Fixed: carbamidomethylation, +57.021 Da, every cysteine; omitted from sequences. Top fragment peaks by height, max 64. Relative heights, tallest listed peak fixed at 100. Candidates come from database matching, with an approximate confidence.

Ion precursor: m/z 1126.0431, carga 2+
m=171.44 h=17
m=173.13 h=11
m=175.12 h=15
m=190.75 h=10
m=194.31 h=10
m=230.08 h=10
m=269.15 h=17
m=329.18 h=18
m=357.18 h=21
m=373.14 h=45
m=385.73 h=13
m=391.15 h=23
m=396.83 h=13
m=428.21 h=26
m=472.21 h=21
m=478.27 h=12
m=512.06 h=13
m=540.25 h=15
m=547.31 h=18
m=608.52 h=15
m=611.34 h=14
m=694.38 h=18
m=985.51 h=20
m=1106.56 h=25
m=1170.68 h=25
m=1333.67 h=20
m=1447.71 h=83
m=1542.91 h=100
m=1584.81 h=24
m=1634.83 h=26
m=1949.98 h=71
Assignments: 547.31 y5 | 694.38 y6 +F | 985.51 y8 +YQ | 1447.71 y12 | 391.15 b4 | 373.14 b4-18 | 472.21 b5-18 | 329.18 internal-TVQ
Match: SSDTVQSVFSDIYQFAETVK (fairly high)
Monoisotopic mass: 2250.0692 Da | Precursor mass error: +1.1 ppm | Backbone bonds with an ion: 5 of 19 | Source protein: HAMP domain protein (FUT82_10815, A0A0B7GWJ1) | Neutral mass: 2250.072 Da | Stretches of unproven order: S1-T4, V5-V8, F9-I12, Y13-Q14, A16-K20

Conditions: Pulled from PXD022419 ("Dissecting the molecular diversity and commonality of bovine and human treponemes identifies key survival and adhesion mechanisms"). Sample conditions: organism: Treponema phagedenis; material: cell pellet. Digestion was done with trypsin. The experiment used Q Exactive as its mass spectrometer.